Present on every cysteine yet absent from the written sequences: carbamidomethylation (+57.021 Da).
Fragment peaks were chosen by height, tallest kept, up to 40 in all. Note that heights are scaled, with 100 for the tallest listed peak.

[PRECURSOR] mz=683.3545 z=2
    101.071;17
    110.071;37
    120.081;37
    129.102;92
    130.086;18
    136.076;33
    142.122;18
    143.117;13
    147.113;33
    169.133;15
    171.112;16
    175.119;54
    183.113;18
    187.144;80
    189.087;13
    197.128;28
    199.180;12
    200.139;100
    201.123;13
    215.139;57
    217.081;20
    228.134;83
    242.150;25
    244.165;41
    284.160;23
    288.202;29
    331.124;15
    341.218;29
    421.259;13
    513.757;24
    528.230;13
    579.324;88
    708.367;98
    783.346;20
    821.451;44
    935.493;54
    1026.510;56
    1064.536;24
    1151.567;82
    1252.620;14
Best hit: LTSENLEGTFVR
Confidence: very strong
Alternatives: n/a
Modifications: none | Calculated mass: 1364.6936 Da | Precursor error: +0.6 ppm | Bond coverage: 9 of 11 | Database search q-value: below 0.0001 | Residues whose order the peaks leave open: G8-T9, F10-V11
Marked peaks:
F immonium: 120.08
y1: 175.12
a2: 187.14
int. TS: 189.09
b2-H2O: 197.13
int. NL-CO: 200.14
b2: 215.14
int. SE: 217.08
int. NL: 228.13
b3-H2O: 284.16
int. SEN: 331.12
y3: 421.26
b5-NH3: 528.23
y5: 579.32
y6: 708.37
y7: 821.45
y8: 935.49
y9: 1064.54
y10: 1151.57
y11: 1252.62

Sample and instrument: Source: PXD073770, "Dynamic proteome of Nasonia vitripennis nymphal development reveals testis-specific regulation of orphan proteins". Species: Nasonia vitripennis. Proteins were proteolysed with trypsin. The experiment used Q Exactive HF as its mass spectrometer.